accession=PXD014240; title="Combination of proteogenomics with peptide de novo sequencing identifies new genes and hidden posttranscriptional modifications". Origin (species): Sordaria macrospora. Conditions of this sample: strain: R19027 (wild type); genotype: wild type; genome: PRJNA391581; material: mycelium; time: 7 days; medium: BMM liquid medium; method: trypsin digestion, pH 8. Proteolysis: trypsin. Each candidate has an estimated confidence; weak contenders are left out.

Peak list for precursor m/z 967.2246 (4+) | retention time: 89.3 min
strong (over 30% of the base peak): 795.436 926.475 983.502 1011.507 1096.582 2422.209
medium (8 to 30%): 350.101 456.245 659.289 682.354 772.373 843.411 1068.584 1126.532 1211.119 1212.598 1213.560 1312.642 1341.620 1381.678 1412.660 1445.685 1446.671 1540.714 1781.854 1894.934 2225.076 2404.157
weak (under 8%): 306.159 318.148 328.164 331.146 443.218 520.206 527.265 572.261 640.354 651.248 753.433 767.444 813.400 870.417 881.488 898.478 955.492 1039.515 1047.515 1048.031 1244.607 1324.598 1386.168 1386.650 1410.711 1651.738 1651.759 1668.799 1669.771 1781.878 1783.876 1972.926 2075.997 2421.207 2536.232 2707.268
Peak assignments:
306.159 y2
443.218 y3
572.261 y4
659.289 y5
772.373 y6
843.411 y7
1011.507 y9
1126.532 y10
1213.560 y11
1341.620 y12
1412.660 y13
1540.714 y14
1668.799 y15
1781.854 y16
1894.934 y17
1047.515 y19²⁺
2225.076 y20
2421.207 y22
1211.119 y22²⁺
2536.232 y23
682.354 b6
795.436 b7
926.475 b8
983.502 b9
1096.582 b10
1445.685 b13
1324.598 y12-NH3
1651.759 y15-NH3
2404.157 y22-NH3
1312.642 b12-H2O
1381.678 b13-CH4SO
767.444 a7
898.478 a8
1068.584 a10
318.148 GIM(+15.99) internal
328.164 QQA internal
331.146 MQA internal
350.101 M(+15.99)SD internal
527.265 PVMQA internal
Best hit: LARDPEIMGIM(+15.99)SDPVMQAILQQAQSDPAALSEHMR 98%
Theoretical neutral mass: 3864.8631 Da | Cleavages seen: 24 of 34 | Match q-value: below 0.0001 | Organism: Sordaria macrospora | Stretches of unproven order: L1-E6, M11-S12, P14-V15, Q17-A18, P27-A28, M34-R35